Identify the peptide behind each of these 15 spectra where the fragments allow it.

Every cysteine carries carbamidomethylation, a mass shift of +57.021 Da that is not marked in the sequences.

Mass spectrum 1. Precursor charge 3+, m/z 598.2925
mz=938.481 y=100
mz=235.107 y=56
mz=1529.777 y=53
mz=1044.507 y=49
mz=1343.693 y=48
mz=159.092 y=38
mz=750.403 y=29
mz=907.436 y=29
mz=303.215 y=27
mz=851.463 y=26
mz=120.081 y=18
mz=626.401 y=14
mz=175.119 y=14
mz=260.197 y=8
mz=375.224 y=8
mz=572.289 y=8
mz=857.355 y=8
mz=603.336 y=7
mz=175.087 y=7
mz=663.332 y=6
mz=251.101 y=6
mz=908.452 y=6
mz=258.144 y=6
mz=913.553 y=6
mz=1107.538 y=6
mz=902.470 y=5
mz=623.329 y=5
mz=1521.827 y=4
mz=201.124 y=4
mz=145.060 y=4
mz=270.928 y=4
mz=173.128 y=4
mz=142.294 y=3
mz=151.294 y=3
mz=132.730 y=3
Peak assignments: 120.081 imm F | 159.092 imm W | 173.128 int. SI-CO | 175.119 y1+ | 201.124 int. SI | 235.107 a2+ | 303.215 y2+ | 572.289 y10++ | 663.332 y12-H2O++ | 907.436 y8+ | 1044.507 y9+ | 1343.693 y12+ | 1529.777 y13+
Candidate peptides:
1. DFWSIVHSSSLDDKR isolated at M+1 (0.99)
Protein's organism: Trichoplusia ni

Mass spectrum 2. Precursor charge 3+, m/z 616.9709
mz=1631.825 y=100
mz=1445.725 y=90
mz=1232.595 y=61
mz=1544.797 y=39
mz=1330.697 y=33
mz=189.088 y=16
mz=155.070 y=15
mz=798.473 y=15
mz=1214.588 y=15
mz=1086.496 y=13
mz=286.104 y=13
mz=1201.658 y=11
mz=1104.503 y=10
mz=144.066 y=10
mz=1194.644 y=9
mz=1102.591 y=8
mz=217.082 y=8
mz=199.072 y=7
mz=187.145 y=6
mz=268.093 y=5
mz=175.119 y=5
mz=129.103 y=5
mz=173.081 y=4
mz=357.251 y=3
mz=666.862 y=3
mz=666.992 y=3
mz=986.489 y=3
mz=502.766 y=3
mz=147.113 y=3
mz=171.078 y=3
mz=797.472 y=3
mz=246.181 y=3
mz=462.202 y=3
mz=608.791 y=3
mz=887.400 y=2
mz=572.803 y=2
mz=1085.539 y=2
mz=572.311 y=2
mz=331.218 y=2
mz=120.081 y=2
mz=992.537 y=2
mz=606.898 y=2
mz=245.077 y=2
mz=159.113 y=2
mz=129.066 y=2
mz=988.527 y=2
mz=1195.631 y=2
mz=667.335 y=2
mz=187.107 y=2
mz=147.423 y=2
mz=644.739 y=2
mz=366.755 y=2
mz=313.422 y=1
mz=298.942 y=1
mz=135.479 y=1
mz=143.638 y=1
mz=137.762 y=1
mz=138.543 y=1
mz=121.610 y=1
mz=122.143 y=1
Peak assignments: 159.113 int. SV-CO | 175.119 y1+ | 187.107 int. SV | 189.088 a2+ | 199.072 b2-H2O+ | 217.082 b2+ | 245.077 int. DE | 286.104 b3-H2O+ | 331.218 y2+ | 986.489 y8-NH3+ | 1102.591 y9+ | 1201.658 y10+ | 1330.697 y11+ | 1445.725 y12+ | 1544.797 y13+ | 1631.825 y14+
Candidate peptides:
1. DTSVDEVVTEIAEERR isolated at M+1 (0.99)
Protein's organism: Trichoplusia ni

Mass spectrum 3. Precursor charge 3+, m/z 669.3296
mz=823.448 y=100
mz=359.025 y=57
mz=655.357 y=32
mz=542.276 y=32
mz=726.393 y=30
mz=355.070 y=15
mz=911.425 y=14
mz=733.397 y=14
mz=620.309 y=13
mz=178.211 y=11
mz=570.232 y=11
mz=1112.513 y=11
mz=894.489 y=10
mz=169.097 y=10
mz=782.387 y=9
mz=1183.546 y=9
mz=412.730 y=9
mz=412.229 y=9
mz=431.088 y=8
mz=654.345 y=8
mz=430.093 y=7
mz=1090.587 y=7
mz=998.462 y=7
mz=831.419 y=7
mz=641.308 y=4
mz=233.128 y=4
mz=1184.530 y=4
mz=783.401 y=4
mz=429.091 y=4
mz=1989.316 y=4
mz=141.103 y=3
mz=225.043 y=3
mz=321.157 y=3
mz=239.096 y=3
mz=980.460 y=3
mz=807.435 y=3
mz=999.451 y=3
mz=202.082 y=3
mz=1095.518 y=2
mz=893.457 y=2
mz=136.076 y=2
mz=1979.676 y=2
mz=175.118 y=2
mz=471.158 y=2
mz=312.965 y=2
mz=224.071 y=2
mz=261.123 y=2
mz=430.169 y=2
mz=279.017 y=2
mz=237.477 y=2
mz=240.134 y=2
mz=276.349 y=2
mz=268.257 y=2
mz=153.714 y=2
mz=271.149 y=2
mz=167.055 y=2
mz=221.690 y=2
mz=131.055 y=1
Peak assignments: 136.076 imm Y | 141.103 int. AP-CO | 169.097 int. AP | 175.118 y1+ | 202.082 int. SN | 240.134 int. APA | 321.157 y2-NH3+ | 412.229 y7++ | 412.730 y7++ isotope | 542.276 y4+ | 570.232 b4+ | 655.357 y5+ | 726.393 y6+ | 782.387 b6+ | 823.448 y7+ | 894.489 y8+ | 911.425 b7+ | 980.460 b8-H2O+ | 998.462 b8+ | 1112.513 b9+ | 1183.546 b10+
Candidate peptides:
1. VDW(diox)HVLESNAPALGFYR (0.85)
Precursor error: -1.2 ppm
Protein's organism: Trichoplusia ni

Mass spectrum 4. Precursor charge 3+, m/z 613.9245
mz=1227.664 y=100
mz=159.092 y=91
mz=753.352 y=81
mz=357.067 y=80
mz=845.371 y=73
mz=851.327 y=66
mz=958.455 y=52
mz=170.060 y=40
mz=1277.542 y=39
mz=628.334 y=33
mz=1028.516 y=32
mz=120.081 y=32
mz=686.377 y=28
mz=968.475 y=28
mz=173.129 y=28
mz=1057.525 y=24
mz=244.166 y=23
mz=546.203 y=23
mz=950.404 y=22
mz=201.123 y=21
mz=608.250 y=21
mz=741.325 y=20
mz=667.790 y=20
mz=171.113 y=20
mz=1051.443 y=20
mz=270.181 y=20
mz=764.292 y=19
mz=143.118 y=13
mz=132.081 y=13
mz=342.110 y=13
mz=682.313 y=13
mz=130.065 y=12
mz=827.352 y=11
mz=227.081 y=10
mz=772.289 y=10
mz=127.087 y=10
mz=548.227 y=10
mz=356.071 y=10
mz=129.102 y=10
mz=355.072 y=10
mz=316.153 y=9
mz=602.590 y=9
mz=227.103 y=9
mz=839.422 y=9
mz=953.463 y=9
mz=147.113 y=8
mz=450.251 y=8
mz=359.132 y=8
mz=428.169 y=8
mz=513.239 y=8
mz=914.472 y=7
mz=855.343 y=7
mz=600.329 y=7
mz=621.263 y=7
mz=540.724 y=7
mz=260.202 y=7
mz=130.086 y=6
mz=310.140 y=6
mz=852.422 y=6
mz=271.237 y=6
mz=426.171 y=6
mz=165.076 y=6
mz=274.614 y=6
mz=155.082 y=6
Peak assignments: 120.081 imm F | 129.102 y1-H2O+ | 130.086 y1-NH3+ | 147.113 y1+ | 159.092 imm W | 244.166 y2+ | 274.614 y4++ | 359.132 b3+ | 426.171 y7++ | 450.251 y4-H3PO4+ | 548.227 y4+ | 608.250 precursor-NH3+++ | 667.790 y12++ | 741.325 y13++ | 753.352 y7-H3PO4+ | 764.292 y6+ | 827.352 y15++ | 851.327 y7+ | 852.422 y8-H3PO4+ | 950.404 y8+ | 953.463 y9-H3PO4+ | 1051.443 y9+ | 1277.542 y11+
Candidate peptides:
1. WGDFGPETVSTDHS(ph)PK (0.98)
Precursor error: +0.2 ppm
Protein's organism: Trichoplusia ni

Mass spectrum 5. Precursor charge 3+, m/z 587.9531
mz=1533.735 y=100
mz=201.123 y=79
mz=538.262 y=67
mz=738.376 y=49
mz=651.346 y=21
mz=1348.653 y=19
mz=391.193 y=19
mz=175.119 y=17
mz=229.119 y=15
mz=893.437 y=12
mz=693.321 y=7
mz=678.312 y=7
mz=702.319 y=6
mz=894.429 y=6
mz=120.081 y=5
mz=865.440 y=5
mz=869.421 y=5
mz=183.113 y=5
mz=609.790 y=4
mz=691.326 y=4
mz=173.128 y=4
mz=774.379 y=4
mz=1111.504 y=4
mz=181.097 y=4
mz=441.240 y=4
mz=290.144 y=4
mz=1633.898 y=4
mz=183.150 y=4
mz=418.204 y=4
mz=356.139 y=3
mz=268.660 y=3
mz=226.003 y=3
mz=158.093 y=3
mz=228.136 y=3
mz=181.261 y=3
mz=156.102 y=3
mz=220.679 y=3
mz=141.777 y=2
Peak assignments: none
Candidate peptides: unknown

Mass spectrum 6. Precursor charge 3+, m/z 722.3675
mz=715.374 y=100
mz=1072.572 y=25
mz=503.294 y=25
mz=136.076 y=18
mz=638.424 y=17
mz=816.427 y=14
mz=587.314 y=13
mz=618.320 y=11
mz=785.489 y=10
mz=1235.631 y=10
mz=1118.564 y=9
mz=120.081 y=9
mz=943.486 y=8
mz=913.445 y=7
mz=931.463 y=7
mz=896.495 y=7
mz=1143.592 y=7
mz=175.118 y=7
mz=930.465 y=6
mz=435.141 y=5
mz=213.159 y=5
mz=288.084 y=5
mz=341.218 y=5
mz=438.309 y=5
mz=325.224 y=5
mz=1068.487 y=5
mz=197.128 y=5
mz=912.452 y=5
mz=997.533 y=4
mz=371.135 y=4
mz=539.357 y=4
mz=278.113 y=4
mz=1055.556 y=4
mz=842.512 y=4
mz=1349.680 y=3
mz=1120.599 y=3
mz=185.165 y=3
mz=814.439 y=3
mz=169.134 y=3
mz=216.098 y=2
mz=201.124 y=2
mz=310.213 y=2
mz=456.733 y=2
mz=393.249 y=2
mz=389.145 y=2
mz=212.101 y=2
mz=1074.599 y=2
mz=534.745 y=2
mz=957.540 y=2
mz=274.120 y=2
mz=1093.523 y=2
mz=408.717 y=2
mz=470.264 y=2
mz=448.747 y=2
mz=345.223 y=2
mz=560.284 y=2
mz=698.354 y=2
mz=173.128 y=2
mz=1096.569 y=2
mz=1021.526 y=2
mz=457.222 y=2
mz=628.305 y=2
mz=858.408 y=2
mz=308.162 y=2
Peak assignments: 120.081 imm F | 136.076 imm Y | 169.134 int. PV-CO | 173.128 int. TV-CO | 175.118 y1+ | 185.165 int. VL-CO | 197.128 int. PV | 201.124 int. TV | 213.159 int. VL | 216.098 int. NT | 278.113 int. YN | 288.084 int. GS(fo)D | 310.213 int. PVL | 325.224 b3+ | 345.223 y3+ | 393.249 b7++ | 408.717 y8++ | 438.309 b4+ | 456.733 y9-H2O++ | 457.222 y9-NH3++ | 470.264 b9-H2O++ | 503.294 y5+ | 539.357 b5+ | 618.320 y6+ | 638.424 b6+ | 698.354 y7-NH3+ | 715.374 y7+ | 785.489 b7+ | 816.427 y8+ | 842.512 b8+ | 912.452 y9-H2O+ | 913.445 y9-NH3+ | 930.465 y9+ | 957.540 b9+ | 1055.556 b10-NH3+ | 1072.572 b10+ | 1093.523 y10+ | 1235.631 b11+ | 1349.680 b12+
Candidate peptides:
1. KPVLTVFGS(fo)DYNTPDGTGIR (0.90)
Precursor error: +0.3 ppm

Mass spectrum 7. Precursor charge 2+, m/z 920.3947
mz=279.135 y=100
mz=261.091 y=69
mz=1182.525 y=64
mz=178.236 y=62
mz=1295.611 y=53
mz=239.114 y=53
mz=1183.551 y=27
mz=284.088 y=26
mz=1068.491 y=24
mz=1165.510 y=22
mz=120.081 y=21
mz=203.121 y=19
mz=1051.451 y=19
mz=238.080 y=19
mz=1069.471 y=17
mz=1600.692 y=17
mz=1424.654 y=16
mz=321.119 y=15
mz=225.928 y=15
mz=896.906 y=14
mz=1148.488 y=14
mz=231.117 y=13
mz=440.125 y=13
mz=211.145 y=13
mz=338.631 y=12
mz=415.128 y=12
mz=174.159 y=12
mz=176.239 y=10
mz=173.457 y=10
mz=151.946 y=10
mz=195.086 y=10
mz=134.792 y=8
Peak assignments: 239.114 b2+ | 1600.692 y13+
Candidate peptides:
1. HTGDKPYSCTLCDER isolated at M+1 (0.35)

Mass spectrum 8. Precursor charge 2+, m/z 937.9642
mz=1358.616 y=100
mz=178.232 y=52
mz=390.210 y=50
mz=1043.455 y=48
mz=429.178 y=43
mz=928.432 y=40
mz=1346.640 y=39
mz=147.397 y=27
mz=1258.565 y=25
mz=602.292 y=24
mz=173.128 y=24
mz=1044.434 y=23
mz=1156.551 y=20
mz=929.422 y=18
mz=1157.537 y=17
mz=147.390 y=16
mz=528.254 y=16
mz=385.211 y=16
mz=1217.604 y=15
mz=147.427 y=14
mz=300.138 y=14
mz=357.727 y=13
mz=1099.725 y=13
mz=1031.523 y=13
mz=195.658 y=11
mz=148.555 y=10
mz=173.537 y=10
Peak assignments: 173.128 a2+ | 385.211 b4-H2O+ | 390.210 y4+ | 602.292 y6+ | 928.432 y8+ | 1043.455 y9+ | 1358.616 y12+
Candidate peptides:
1. TVTTLTTIDYYPDGSAR isolated at M+1 (0.90)
Protein's organism: Trichoplusia ni

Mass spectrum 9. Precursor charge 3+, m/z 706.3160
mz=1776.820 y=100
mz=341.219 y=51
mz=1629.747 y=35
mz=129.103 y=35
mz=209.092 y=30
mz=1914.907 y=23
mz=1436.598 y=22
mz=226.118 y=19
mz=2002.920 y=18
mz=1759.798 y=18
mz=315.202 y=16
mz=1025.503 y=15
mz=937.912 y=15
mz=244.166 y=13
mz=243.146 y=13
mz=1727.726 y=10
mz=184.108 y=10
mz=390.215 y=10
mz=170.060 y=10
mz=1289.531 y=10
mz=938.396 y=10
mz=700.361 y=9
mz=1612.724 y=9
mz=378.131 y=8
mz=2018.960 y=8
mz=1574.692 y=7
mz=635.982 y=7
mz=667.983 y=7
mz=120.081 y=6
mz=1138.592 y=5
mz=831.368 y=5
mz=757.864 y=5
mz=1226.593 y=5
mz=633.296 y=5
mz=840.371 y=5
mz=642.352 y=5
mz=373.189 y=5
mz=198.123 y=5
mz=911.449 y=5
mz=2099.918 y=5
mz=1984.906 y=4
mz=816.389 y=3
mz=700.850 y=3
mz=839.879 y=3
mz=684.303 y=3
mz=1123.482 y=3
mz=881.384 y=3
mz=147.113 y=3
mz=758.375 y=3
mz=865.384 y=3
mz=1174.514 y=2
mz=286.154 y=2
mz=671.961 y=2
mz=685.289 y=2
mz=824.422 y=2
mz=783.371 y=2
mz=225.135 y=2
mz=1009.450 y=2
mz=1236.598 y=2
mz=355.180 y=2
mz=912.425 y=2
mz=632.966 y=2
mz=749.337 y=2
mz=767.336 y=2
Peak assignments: 120.081 imm F | 129.103 y1-H2O+ | 147.113 y1+ | 225.135 b2-H2O+ | 226.118 b2-NH3+ | 243.146 b2+ | 244.166 y2+ | 286.154 int. ER | 341.219 y3+ | 373.189 b3-NH3+ | 378.131 int. FDD | 390.215 b3+ | 700.361 y12-H3PO4++ | 749.337 y12++ | 757.864 y13-H3PO4++ | 767.336 b6+ | 824.422 y7-H3PO4+ | 839.879 b14-H3PO4++ | 881.384 b7+ | 911.449 y8-H3PO4+ | 937.912 y15++ | 1009.450 y8+ | 1025.503 y9-H3PO4+ | 1123.482 y9+ | 1138.592 y10-H3PO4+ | 1612.724 y13+ | 1629.747 y14-H3PO4+ | 1727.726 y14+ | 1776.820 y15-H3PO4+ | 1984.906 y16-H2O+ | 2002.920 y16+
Candidate peptides:
1. NKFDDFNLNSERES(ph)PPK (0.90)
2. NKFDDFNLNS(ph)ERESPPK (0.05)
Precursor error: -0.0 ppm
Protein's organism: Trichoplusia ni

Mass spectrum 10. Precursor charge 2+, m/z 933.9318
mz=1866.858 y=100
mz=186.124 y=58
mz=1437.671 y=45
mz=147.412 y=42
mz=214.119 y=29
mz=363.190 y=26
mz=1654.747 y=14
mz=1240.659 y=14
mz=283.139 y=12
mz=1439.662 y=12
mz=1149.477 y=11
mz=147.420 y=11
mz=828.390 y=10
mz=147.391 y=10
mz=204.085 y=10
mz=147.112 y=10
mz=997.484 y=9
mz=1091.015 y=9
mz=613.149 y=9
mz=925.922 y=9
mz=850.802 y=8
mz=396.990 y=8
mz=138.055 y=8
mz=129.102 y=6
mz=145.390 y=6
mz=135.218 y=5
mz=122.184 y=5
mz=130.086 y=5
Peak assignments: 129.102 y1-H2O+ | 130.086 y1-NH3+ | 147.112 y1+ | 186.124 a2+ | 214.119 b2+ | 283.139 b3-H2O+ | 363.190 y3+ | 997.484 y9+ | 1149.477 b11+ | 1437.671 y13+ | 1866.858 precursor+
Candidate peptides:
1. NVSEPEVDAADLELSEK with a sodium ion in place of a proton (+21.982 Da) (unlocalised) (0.40)

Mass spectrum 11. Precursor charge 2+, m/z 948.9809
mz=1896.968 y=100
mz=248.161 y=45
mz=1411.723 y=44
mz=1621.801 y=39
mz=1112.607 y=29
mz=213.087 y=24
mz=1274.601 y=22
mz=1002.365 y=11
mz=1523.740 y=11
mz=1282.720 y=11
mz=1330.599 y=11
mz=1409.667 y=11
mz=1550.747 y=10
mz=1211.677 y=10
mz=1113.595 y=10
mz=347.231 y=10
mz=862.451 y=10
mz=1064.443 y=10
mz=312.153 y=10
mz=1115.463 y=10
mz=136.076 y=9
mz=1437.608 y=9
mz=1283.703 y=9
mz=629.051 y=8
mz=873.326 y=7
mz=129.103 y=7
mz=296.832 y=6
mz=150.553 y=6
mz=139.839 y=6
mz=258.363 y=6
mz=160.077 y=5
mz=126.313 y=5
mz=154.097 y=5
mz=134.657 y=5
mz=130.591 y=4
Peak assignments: 129.103 y1-H2O+ | 136.076 imm Y | 248.161 y2+ | 347.231 y3+ | 1064.443 b11+ | 1112.607 y10+ | 1211.677 y11+ | 1274.601 b13+ | 1282.720 y12+ | 1550.747 b15+ | 1896.968 precursor+
Candidate peptides:
1. SSPDVEAVGAEPLYLVTK + a sodium ion in place of a proton (+21.982 Da) (site open) (0.40)

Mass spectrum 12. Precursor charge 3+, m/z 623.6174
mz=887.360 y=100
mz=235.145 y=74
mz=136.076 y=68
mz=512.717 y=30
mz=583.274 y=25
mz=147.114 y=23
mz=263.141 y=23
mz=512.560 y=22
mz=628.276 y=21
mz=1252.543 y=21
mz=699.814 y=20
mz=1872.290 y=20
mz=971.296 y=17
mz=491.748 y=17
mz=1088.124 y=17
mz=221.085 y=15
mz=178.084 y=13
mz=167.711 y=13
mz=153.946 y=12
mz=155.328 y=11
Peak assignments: 136.076 imm Y | 147.114 y1+ | 235.145 a2+ | 263.141 b2+ | 491.748 b8++ | 512.717 y9++ | 628.276 y5+ | 699.814 y12++ | 887.360 y8+
Candidate peptides:
1. VYAHFVQHGSN(deam)ACSYK (0.90)
Precursor error: -0.4 ppm
Protein's organism: Trichoplusia ni

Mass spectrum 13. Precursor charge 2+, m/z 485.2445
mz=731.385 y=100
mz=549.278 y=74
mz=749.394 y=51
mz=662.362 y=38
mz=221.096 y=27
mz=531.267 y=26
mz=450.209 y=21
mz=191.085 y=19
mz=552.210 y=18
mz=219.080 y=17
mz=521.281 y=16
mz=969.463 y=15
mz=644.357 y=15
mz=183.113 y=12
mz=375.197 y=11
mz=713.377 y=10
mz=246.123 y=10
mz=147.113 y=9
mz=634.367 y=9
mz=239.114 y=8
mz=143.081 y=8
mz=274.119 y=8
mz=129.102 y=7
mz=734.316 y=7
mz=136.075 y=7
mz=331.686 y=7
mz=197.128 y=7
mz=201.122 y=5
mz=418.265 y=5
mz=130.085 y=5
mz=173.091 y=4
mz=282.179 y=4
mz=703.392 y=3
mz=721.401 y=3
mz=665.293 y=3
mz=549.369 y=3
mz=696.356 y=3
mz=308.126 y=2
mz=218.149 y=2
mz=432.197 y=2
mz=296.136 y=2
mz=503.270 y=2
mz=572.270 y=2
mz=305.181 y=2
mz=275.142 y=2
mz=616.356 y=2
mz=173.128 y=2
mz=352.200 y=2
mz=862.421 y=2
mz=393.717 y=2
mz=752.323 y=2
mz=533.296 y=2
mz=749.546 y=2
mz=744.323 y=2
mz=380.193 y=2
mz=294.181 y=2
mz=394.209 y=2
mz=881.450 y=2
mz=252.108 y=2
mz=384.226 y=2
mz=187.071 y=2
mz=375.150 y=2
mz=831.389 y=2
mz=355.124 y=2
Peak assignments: 173.128 int. LS-CO | 183.113 int. LS-H2O | 191.085 int. SM-CO | 201.122 int. LS | 219.080 int. SM | 221.096 y2+ | 239.114 b2+ | 275.142 b6++ | 296.136 b3+ | 308.126 y3+ | 331.686 b7++ | 375.197 b8++ | 432.197 b5-H2O+ | 450.209 b5+ | 521.281 a6+ | 531.267 b6-H2O+ | 549.278 b6+ | 634.367 a7+ | 644.357 b7-H2O+ | 662.362 b7+ | 713.377 y8-H2O+ | 721.401 a8+ | 731.385 y8+ | 749.394 b8+ | 862.421 b9-H2O+
Candidate peptides:
1. HTGPGVLSMA (0.99)
Precursor error: -0.5 ppm
Cleavage: one end was not made by the enzyme

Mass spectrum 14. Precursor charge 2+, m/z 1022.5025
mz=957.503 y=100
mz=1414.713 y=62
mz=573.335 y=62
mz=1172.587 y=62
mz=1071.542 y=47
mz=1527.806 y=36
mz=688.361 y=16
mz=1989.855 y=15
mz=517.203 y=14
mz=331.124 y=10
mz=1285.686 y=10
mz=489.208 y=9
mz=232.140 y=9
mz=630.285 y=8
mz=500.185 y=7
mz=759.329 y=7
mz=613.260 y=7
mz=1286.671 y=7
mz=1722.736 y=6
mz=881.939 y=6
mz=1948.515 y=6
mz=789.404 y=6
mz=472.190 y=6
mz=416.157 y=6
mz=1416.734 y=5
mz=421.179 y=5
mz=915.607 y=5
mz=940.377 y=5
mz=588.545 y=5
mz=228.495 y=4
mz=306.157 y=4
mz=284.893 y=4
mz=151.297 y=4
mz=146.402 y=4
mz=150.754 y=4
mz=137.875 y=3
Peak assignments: 500.185 b4-NH3+ | 517.203 b4+ | 613.260 b5-NH3+ | 630.285 b5+ | 759.329 b6+ | 1172.587 y9+ | 1285.686 y10+ | 1414.713 y11+ | 1527.806 y12+
Candidate peptides:
1. IECNIEIKIN(deam)AHWM(ox)QK (0.50)
2. IECNIEIKINAHWM(ox)Q(deam)K (0.10)

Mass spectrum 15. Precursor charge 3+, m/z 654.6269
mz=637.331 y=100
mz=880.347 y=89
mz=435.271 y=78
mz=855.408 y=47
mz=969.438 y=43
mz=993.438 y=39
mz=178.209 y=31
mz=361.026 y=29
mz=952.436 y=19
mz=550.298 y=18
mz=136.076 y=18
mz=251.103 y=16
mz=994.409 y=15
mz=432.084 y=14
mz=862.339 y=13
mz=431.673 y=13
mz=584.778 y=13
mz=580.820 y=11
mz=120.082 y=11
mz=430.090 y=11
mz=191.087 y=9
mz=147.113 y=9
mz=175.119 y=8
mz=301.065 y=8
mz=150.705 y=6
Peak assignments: 120.082 imm F | 136.076 imm Y | 175.119 y1+ | 251.103 a2+ | 431.673 b7-H2O++ | 435.271 y3+ | 550.298 y4+ | 637.331 y5+ | 855.408 y7+ | 862.339 b7-H2O+ | 880.347 b7+ | 969.438 y8+ | 993.438 b8+
Candidate peptides:
1. DYDRNESINSMSN(deam)FLR (0.90)
Precursor error: +0.2 ppm
Protein's organism: Trichoplusia ni

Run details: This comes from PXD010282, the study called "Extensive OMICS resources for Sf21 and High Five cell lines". Species in the dataset: Spodoptera frugiperda and Trichoplusia ni. Proteogenomic resource study building genome assemblies and gene predictions for the insect cell lines Sf21 (Spodoptera frugiperda) and High Five (Trichoplusia ni). Deep proteomes of each cell line were acquired to validate predicted genes; there is no experimental treatment. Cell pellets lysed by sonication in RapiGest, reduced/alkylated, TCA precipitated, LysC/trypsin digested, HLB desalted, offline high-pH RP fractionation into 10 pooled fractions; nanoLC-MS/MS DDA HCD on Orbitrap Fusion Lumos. The proteins underwent trypsin digestion. The peak lists were processed by MaxQuant, which moves fragments of known charge to their 1+ m/z.